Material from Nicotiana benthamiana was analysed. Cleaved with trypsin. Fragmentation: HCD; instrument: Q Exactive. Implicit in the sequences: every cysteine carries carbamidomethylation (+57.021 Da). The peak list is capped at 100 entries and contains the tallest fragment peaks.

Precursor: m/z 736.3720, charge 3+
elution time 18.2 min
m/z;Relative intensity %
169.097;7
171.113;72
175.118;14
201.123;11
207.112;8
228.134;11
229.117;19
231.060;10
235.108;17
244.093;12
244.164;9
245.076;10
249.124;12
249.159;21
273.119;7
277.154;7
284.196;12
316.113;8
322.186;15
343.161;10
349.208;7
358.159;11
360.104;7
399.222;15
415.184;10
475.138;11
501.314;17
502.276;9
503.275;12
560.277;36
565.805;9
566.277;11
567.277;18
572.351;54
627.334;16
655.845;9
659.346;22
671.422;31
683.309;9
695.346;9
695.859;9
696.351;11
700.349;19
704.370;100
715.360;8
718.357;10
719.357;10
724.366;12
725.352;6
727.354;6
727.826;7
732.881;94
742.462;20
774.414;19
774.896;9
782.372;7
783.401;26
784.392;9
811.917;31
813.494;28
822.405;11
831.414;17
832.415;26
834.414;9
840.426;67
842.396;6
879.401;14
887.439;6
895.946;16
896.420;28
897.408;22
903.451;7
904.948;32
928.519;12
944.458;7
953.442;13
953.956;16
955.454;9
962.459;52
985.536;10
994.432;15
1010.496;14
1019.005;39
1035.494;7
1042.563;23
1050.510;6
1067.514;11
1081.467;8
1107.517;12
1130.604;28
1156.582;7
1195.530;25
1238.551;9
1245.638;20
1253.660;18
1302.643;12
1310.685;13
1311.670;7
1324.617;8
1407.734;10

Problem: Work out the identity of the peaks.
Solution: b2 171.113, LD-CO internal 201.123, LD internal 229.117, EGG internal 244.093, y2 244.164, DE internal 245.076, GGTG internal 273.119, b3 284.196, LDE internal 358.159, b4 399.222, LDEG internal 415.184, y4 501.314, b6-H2O 567.277, y5 572.351, y13++ 627.334, y14++ 655.845, y6 671.422, y15-NH3++ 695.859, y15++ 704.370, y16-NH3++ 724.366, b8-H2O 725.352, y16++ 732.881, y7 742.462, y17-NH3++ 774.896, b9-H2O 782.372, y17++ 783.401, y18++ 811.917, y8 813.494, y19-H2O++ 831.414, y19++ 840.426, y20-H2O++ 895.946, y20++ 904.948, y9 928.519, y21-NH3++ 953.956, y21++ 962.459, y10 985.536, y22-NH3++ 1010.496, y22++ 1019.005, y11 1042.563, y13 1253.660, y14 1310.685, y15 1407.734

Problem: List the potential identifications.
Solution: AVLDEGGTGPGPNGGDAAVATRPK [99%]